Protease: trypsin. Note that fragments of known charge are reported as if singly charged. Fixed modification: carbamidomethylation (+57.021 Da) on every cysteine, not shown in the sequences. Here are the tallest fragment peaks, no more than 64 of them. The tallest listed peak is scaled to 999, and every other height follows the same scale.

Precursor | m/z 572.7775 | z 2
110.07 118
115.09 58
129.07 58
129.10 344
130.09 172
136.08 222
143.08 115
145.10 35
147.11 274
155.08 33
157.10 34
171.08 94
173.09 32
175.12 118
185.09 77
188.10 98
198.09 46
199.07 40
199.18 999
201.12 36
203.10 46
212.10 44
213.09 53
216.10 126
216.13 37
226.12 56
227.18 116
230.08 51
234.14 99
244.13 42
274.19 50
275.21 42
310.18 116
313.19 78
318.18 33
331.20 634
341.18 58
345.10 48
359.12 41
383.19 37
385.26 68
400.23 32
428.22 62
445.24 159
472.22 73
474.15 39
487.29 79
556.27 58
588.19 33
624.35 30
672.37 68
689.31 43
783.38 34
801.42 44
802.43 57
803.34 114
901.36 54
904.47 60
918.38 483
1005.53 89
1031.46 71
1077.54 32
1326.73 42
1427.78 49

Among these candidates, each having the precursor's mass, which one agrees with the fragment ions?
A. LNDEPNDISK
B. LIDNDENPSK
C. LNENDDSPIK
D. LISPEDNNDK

It is B, LIDNDENPSK. Count of matched b and y ions: 3 for A, 8 for B, 2 for C and 4 for D.

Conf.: 99%
Assignments:
* 147.11 = y1
* 234.14 = y2
* 331.20 = y3
* 445.24 = y4
* 689.31 = y6
* 918.38 = y8
* 1031.46 = y9
* 227.18 = b2
* 129.10 = y1-H2O
* 130.09 = y1-NH3
* 216.13 = y2-H2O
* 313.19 = y3-H2O
* 428.22 = y4-NH3
* 556.27 = y5-H2O
* 901.36 = y8-NH3
* 199.18 = a2
* 157.10 = internal PS-CO
* 185.09 = internal PS
* 212.10 = internal NP
* 230.08 = internal DN
* 345.10 = internal DND
* 359.12 = internal NDE
* 474.15 = internal DNDE